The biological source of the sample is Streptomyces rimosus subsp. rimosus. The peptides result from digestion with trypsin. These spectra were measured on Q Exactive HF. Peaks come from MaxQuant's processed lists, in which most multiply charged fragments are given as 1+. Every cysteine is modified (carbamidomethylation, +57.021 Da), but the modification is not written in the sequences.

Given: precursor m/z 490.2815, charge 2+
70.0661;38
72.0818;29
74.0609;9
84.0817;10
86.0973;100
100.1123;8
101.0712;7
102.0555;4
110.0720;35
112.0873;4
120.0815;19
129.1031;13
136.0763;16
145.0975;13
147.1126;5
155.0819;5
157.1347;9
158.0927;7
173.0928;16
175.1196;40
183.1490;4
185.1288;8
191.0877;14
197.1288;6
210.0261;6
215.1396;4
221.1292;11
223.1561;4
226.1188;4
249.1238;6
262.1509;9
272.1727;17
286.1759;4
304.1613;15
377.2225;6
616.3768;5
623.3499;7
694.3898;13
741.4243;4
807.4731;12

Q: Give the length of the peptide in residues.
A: Residues: 9.

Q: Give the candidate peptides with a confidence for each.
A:
* TALAAYLTR - 0.99

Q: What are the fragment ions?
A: {"a1": 74.0609, "L/I immonium": 86.0973, "R-17 immonium": 112.0873, "Y immonium": 136.0763, "a2": 145.0975, "b2-18": 155.0819, "int. AL-28": 157.1347, "y1-17": 158.0927, "b2": 173.0928, "y1": 175.1196, "int. AL": 185.1288, "int. LT-18": 197.1288, "int. LT": 215.1396, "b3": 286.1759, "y5": 623.3499, "y6": 694.3898, "y7": 807.4731}

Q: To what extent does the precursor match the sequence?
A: That is an error of -1.4 ppm, since the calculated m/z is 490.2822.

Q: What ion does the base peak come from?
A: The peak at m/z 86.0973 comes from L/I immonium, that is, the immonium ion of leucine or isoleucine.

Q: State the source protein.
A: Histidinol-phosphate aminotransferase (hisC, A0ABY3Z8B8), residues 71 to 79.

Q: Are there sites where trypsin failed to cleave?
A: None present.